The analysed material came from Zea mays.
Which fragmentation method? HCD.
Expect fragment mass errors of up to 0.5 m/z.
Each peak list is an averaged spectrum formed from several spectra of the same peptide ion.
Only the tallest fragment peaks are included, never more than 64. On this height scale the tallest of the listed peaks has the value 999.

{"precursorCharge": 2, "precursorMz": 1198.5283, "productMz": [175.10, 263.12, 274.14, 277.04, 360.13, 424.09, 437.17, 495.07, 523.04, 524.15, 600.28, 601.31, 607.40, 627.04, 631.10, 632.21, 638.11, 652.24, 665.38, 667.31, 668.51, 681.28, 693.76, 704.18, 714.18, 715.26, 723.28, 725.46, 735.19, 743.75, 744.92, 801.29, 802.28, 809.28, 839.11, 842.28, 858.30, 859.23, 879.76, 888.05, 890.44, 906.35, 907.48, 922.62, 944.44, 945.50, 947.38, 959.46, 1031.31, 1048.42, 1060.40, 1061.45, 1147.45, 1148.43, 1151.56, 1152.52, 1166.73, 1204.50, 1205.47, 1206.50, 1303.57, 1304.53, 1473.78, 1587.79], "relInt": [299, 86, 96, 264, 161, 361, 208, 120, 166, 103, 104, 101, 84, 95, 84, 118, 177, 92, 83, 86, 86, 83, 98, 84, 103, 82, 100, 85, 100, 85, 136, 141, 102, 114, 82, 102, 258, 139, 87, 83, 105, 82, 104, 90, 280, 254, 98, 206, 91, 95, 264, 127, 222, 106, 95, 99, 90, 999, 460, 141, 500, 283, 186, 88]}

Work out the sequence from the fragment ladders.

The neutral mass is 2395.042 Da for the 2+ precursor at m/z 1198.5283.

From the C-terminus, the y series, with water plus one proton (19.018) as its origin:
y1 175.10: +156.08 = R
y2 274.14: +99.04 = V
y3 437.17: +163.03 = Y
y4 600.28: +163.11 = Y
y5 714.18: +113.90 = N
y6 801.29: +87.11 = S
y7 858.30: +57.01 = G
y8 959.46: +101.16 = T
y9 1060.40: +100.94 = T
y10 1147.45: +87.05 = S
y11 1204.50: +57.05 = G
y12 1303.57: +99.07 = V
y14 1473.78: +170.21 = possibly A + V, or G + L/I (order not shown)
y15 1587.79: +114.01 = N
The gap from the last y ion to the whole peptide (MH+) is 808.26, which corresponds to an open gap

b ladder, read from the N-terminal end, beginning with a proton (1.007):
b2 277.04: +276.03 = possibly E + F, or E + M(+15.99), or L/I + Y (order not shown)
b3 424.09: +147.05 = tentatively F, or M(+15.99)
b4 523.04: +98.95 = V
b5 638.11: +115.07 = D
b7 809.28: +171.17 = possibly G + N (order not shown)

Together the steps give {276.03}{147.05}VD{171.17}N{170.21}VGSTTGSNYYVR, with each open stretch written as its mass.

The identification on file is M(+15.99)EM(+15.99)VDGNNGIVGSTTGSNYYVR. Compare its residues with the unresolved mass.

- M(+15.99)E: calculated 276.078, observed 276.03
- M(+15.99): calculated 147.035, observed 147.05
- GN: calculated 171.064, observed 171.17
- GI: calculated 170.106, observed 170.21
Total: 2395.042 Da calculated, 2395.042 Da from the precursor.

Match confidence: secure
Fragment matches:
ion	m/z
y_1	175.10
y_2	274.14
b_2	277.04
b_3	424.09
y_3	437.17
a_4	495.07
b_4	523.04
y_4	600.28
b_5	638.11
y_12^2	652.24
y_5	714.18
y_6	801.29
b_7	809.28
y_7	858.30
y_7 isotope	859.23
y_17^2	879.76
y_8	959.46
y_9	1060.40
y_9 isotope	1061.45
y_10	1147.45
y_10 isotope	1148.43
y_11	1204.50
y_11 isotope	1205.47
y_12	1303.57
y_12 isotope	1304.53
y_14	1473.78
y_15	1587.79